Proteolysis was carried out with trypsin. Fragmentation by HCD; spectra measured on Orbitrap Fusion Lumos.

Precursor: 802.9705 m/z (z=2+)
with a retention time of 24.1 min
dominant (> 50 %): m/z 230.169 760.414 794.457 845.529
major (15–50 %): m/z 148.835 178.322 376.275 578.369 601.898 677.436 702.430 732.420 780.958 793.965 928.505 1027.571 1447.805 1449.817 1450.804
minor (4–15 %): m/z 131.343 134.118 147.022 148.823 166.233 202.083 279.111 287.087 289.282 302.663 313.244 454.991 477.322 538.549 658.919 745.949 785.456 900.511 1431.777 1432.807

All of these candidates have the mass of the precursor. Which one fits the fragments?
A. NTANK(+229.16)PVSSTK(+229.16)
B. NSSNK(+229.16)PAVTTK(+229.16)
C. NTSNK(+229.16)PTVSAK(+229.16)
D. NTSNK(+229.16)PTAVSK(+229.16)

The answer is NSSNK(+229.16)PAVTTK(+229.16), option B. Counting the matched b and y ions gives 3 for A, 13 for B, 2 for C and 2 for D.

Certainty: 99%
Labelled peaks: 202.083 -> b2 | 230.169 -> intact tag | 376.275 -> y1 | 477.322 -> y2 | 578.369 -> y3 | 601.898 -> y7^2 | 658.919 -> y8^2 | 677.436 -> y4 | 702.430 -> y9^2 | 732.420 -> a5 | 745.949 -> y10^2 | 760.414 -> b5 | 793.965 -> parent-18^2 | 794.457 -> parent-17^2 | 845.529 -> y6 | 900.511 -> a7 | 928.505 -> b7 | 1027.571 -> b8